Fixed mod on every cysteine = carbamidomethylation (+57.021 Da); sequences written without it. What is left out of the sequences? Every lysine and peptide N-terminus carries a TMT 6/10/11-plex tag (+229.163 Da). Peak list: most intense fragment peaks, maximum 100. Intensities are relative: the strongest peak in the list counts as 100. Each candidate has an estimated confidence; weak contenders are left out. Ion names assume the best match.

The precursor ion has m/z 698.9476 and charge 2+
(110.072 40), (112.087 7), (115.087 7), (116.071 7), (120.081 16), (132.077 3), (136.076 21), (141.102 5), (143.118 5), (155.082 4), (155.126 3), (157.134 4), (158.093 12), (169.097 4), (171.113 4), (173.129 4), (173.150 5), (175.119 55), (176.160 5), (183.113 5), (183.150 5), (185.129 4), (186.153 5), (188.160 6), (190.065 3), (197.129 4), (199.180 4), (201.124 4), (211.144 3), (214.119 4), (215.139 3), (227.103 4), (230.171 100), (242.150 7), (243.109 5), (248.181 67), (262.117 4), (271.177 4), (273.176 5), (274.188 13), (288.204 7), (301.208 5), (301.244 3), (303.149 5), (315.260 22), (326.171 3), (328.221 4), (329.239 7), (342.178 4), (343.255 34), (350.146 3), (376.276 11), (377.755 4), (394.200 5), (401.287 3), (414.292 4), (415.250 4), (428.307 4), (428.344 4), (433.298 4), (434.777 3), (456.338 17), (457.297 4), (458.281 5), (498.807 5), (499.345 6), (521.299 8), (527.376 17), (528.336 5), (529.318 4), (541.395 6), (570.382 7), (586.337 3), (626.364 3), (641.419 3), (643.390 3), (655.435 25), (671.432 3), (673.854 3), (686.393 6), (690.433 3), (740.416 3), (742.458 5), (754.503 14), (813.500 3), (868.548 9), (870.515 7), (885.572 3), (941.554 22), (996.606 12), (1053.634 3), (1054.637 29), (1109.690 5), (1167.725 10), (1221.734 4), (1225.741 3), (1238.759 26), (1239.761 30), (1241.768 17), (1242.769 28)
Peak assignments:
- y1, 175.119
- y2, 288.204
- y3, 401.287
- y5, 643.390
- y6, 742.458
- y7, 870.515
- y8, 941.554
- y9, 1054.637
- b1, 343.255
- b2, 456.338
- b3, 527.376
- b4, 655.435
- b5, 754.503
- b6, 868.548
- b7, 996.606
- b8, 1109.690
- y1-NH3, 158.093
- y2-NH3, 271.177
- y5-NH3, 626.364
- a1, 315.260
- a2, 428.344
- precursor-NH3^2, 690.433
- QVN internal, 342.178
- R-NH3 immonium, 112.087
- tag ion, 230.171
First choice: LLAQVNQLIR (0.99)
Mods: only the fixed ones; Elemental formula: C60[13C]4H114N17[15N]O16; Precursor mass error: +3.0 ppm; Matched intensity: 43%; Bonds covered: 9 of 9

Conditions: The sample is from Synechococcus elongatus PCC 7942 = FACHB-805. The proteins were cleaved with trypsin.